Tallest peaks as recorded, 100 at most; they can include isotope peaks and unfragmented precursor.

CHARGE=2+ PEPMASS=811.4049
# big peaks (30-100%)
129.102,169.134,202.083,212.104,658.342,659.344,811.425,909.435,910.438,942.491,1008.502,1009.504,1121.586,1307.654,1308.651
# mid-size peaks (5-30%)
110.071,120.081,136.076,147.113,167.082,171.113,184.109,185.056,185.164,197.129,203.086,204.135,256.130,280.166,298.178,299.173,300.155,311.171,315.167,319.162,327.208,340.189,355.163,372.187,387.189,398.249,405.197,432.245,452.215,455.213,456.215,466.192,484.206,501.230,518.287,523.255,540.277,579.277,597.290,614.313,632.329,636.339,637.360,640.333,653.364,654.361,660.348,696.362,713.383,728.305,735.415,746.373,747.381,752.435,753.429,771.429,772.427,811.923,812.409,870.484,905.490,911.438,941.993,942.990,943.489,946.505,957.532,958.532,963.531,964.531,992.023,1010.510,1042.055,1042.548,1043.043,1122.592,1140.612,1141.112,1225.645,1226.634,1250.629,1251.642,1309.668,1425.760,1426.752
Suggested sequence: SNLGELVYNNLEEK
Probability: 0.90
Alternative assignments: none in contention
Mods: none
Formula: C70H112N18O26
Calculated mass: 1620.7995 Da
Precursor mass error: -2.6 ppm
Backbone bonds with an ion: 11 of 13
Measured neutral mass: 1620.795 Da
Residues whose order the peaks leave open: S1-N2
Peak labels: 129.10 (y1-H2O), 136.08 (imm(Y)), 147.11 (y1), 185.06 (b2-NH3), 202.08 (b2), 203.09 (b2 isotope), 300.16 (int LGE), 315.17 (b3), 355.16 (b4-NH3), 372.19 (b4), 387.19 (y3-H2O), 405.20 (y3), 455.21 (y7 2+), 484.21 (b5-NH3), 501.23 (b5), 518.29 (y4), 597.29 (b6-NH3), 614.31 (b6), 632.33 (y5), 696.36 (b7-NH3), 713.38 (b7), 746.37 (y6), 747.38 (y6 isotope), 909.44 (y7), 910.44 (y7 isotope), 911.44 (y7 2nd isotope), 1008.50 (y8), 1009.50 (y8 isotope), 1010.51 (y8 2nd isotope), 1121.59 (y9), 1122.59 (y9 isotope), 1250.63 (y10), 1251.64 (y10 isotope), 1307.65 (y11), 1308.65 (y11 isotope)
Probable second peptide in the scan: TGPVNAIVPNPVTVPSHHGPDVVSVIPELDGK, charge 4, m/z 811.19; its peaks: 204.14 (y2), 256.13 (b3), 319.16 (y3), 432.25 (y4), 540.28 (b6), 653.36 (b7), 658.34 (y6), 752.44 (b8), 771.43 (y7), 957.53 (y9), 963.53 (b10)

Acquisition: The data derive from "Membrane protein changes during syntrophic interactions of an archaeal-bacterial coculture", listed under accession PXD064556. The study covers Nitratidesulfovibrio vulgaris str. Hildenborough and Methanococcus maripaludis S2. Sample details: treatment: monoculture; material: whole cells; medium: CCMA medium, anaerobic, 37 °C; time: stationary phase. The protease here was trypsin. Spectra were acquired by HCD fragmentation; the instrument was Orbitrap Exploris 480.